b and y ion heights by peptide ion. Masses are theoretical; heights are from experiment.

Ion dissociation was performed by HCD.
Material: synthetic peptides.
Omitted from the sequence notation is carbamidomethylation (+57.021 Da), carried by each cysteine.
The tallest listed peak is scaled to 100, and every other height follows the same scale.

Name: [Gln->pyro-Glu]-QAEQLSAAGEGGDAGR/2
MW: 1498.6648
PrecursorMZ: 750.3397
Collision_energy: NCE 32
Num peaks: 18
175.119 7 y1
183.076 12 b2
232.140 6 y2
303.178 32 y3
312.119 37 b3
418.204 3 y4
440.178 92 b4
475.226 7 y5
532.247 35 y6
553.262 40 b5
640.294 11 b6
661.290 8 y7
718.311 76 y8
782.368 3 b8
789.349 61 y9
860.386 47 y10
947.418 100 y11
1060.502 20 y12

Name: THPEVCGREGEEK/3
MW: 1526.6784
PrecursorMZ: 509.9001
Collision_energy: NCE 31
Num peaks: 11
147.113 3 y1
239.114 40 b2
276.155 4 y2
532.245 5 y9^2
596.767 4 y10^2
626.772 2 b11^2
645.293 100 y11^2
804.385 2 y7
964.415 5 y8
1063.484 5 y9
1192.526 2 y10

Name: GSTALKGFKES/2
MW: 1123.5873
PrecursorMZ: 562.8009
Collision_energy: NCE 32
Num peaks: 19
106.050 15 y1
145.061 22 b2
235.092 14 y2
246.108 19 b3
317.146 47 b4
363.187 31 y3
430.230 25 b5
440.250 26 y8^2
490.774 46 y9^2
510.280 100 b10^2
534.290 21 y10^2
567.277 64 y5
615.346 29 b7
695.372 93 y6
762.414 42 b8
808.456 57 y7
879.493 43 y8
890.509 28 b9
980.541 26 y9

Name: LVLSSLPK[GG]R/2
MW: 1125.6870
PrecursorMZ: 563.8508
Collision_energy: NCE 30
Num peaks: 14
175.119 12 y1
213.160 60 b2
326.244 9 b3
401.233 3 y6^2
413.276 3 b4
417.257 6 y2
457.775 8 y7^2
500.308 2 b5
514.310 53 y3
627.394 14 y4
714.426 41 y5
801.458 79 y6
914.542 100 y7
1013.610 6 y8

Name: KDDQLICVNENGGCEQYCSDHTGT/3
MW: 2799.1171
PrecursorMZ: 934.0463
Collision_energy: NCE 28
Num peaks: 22
120.066 2 y1
359.156 4 b3
415.194 13 y4
437.210 5 b7^2
470.677 4 y8^2
487.215 8 b4
530.221 7 y5
600.299 33 b5
608.287 12 b10^2
617.253 32 y6
679.243 6 y11^2
713.383 100 b6
736.264 6 y13^2
777.283 51 y7
873.413 32 b7
940.346 52 y8
972.482 42 b8
1068.405 17 y9
1086.525 15 b9
1197.448 16 y10
1215.567 12 b10
1414.500 5 y12

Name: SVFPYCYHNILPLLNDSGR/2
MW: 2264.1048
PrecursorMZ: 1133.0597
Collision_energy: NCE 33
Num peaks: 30
175.119 5 y1
187.108 14 b2
232.140 3 y2
319.172 34 y3
334.176 7 b3
431.229 3 b4
434.199 6 y4
548.242 12 y5
661.326 10 y6
674.870 5 y12^2
754.323 3 b6
774.410 5 y7
836.417 6 y14^2
871.463 100 y8
917.386 3 b7
917.949 3 y15^2
966.475 47 y16^2
984.547 48 y9
1040.010 19 y17^2
1054.445 8 b8
1097.631 19 y10
1168.488 10 b9
1211.674 32 y11
1281.572 10 b10
1348.733 22 y12
1394.656 9 b11
1511.797 9 y13
1671.827 3 y14
1834.891 1 y15
1931.943 2 y16

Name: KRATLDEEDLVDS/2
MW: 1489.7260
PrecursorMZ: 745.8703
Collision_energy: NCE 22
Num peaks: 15
221.077 6 y2
320.145 4 y3
433.229 4 y4
529.759 13 b9^2
570.372 2 b5
586.301 44 b10^2
635.836 100 b11^2
685.399 7 b6
693.349 84 b12^2
806.341 2 y7
814.442 2 b7
943.484 2 b8
1058.511 6 b9
1171.595 8 b10
1270.664 4 b11

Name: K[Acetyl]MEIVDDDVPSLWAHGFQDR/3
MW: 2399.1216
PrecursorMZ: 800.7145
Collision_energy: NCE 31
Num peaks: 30
175.119 13 y1
290.146 2 y2
302.153 50 b2
380.180 7 y6^2
418.204 6 y3
431.196 74 b3
508.738 7 y8^2
565.273 11 y4
608.797 5 y10^2
622.294 32 y5
643.348 2 b5
657.323 87 y11^2
706.857 20 y12^2
759.353 36 y6
764.371 6 y13^2
821.884 9 y14^2
830.390 36 y7
879.398 20 y15^2
928.932 23 y16^2
985.474 9 y17^2
988.429 5 b8
1016.470 35 y8
1049.995 14 y18^2
1087.498 2 b9
1115.515 3 y19^2
1129.554 7 y9
1216.586 13 y10
1313.639 100 y11
1412.707 5 y12
1757.788 3 y15

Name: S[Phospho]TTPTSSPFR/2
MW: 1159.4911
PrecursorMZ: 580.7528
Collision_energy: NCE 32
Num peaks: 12
175.119 7 y1
269.053 10 b2
297.156 1 y5^2
370.101 5 b3
396.206 28 y7^2
419.240 12 y3
446.730 3 y8^2
506.272 12 y4
593.304 22 y5
694.352 29 y6
791.405 100 y7
892.452 4 y8

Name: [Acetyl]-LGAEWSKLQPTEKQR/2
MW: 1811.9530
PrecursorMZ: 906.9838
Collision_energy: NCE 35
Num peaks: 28
175.119 23 y1
213.123 78 b2
284.160 81 b3
303.178 8 y2
413.203 59 b4
431.272 23 y3
500.283 1 y8^2
560.315 5 y4
564.330 7 y9^2
599.282 13 b5
607.846 6 y10^2
627.330 1 b11^2
661.363 5 y5
686.314 5 b6
700.886 6 y11^2
758.416 100 y6
765.407 3 y12^2
800.926 2 y13^2
829.436 4 y14^2
886.474 40 y7
927.493 9 b8
999.558 54 y8
1055.552 5 b9
1127.653 22 y9
1214.685 41 y10
1400.765 18 y11
1529.807 6 y12
1657.866 1 y14

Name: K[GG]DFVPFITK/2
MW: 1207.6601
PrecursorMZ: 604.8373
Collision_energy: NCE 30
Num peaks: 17
147.113 9 y1
248.160 30 y2
351.184 2 b5^2
358.172 16 b2
361.245 9 y3
505.241 10 b3
508.313 5 y4
531.785 1 b8^2
604.309 27 b4
605.366 100 y5
701.362 2 b5
704.434 13 y6
848.430 11 b6
851.503 33 y7
961.514 9 b7
966.529 23 y8
1062.562 3 b8

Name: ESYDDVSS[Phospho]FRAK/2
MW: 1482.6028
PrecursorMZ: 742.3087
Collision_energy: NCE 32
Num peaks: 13
147.113 49 y1
217.082 74 b2
218.150 40 y2
374.251 60 y3
380.145 25 b3
495.172 25 b4
521.319 100 y4
610.199 64 b5
688.318 33 y5
709.268 23 b6
775.350 76 y6
874.418 78 y7
1104.472 60 y9

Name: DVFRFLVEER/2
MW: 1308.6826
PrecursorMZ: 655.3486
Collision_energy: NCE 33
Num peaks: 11
175.119 69 y1
304.162 51 y2
433.204 12 y3
518.272 9 b4
597.835 100 y9^2
645.357 20 y5
778.425 12 b6
792.425 39 y6
877.493 23 b7
1006.536 44 b8
1135.578 28 b9

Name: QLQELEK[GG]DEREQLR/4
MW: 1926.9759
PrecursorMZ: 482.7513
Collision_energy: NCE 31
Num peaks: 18
175.119 7 y1
242.150 10 b2
288.203 2 y2
351.206 9 y5^2
370.208 3 b3
396.542 8 y8^3
415.728 100 y6^2
439.557 7 y9^3
473.241 55 y7^2
477.251 14 y10^3
499.251 7 b4
545.304 5 y4
594.310 64 y8^2
658.831 75 y9^2
701.405 2 y5
715.373 27 y10^2
779.895 21 y11^2
843.924 4 y12^2